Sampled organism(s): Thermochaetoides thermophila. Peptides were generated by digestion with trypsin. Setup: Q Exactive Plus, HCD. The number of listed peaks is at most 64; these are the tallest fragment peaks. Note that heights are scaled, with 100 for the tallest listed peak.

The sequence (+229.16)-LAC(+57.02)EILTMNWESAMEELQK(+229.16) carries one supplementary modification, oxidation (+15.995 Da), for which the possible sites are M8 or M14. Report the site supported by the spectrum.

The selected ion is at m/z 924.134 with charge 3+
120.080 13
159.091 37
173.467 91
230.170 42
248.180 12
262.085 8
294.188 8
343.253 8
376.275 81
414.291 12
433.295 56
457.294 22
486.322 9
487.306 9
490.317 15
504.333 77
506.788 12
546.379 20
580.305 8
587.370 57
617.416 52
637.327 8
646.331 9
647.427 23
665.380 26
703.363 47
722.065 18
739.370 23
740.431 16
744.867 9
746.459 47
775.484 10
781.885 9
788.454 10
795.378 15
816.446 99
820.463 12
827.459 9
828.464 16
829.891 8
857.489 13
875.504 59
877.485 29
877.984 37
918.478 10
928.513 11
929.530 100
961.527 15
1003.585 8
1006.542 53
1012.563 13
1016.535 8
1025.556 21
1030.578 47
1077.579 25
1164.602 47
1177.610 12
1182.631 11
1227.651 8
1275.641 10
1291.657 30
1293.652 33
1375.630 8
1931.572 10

y(6) at 1006.542, y(8) at 1164.602 and y(9) at 1293.652 will fit M8 but will not fit M14. Position of the modification: M8. Written out: (+229.16)-LAC(+57.02)EILTM(+15.99)NWESAMEELQK(+229.16).

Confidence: almost certain, 99%
Interpreted peaks:
ion	m/z
imm(W)	159.09
intact tag	230.17
internal-M(+15.99)N	262.09
b(1)	343.25
y(1)	376.28
b(2)	414.29
y(2)-H2O	486.32
y(2)-NH3	487.31
y(2)	504.33
y(3)	617.42
b(4)	703.36
y(4)	746.46
a(5)	788.45
b(5)	816.45
y(5)-H2O	857.49
y(5)	875.50
b(6)	929.53
y(6)	1006.54
b(7)-H2O	1012.56
b(7)	1030.58
y(7)	1077.58
y(8)	1164.60
b(8)	1177.61
b(9)-CH4SO	1227.65
y(9)-H2O	1275.64
b(9)	1291.66
y(9)	1293.65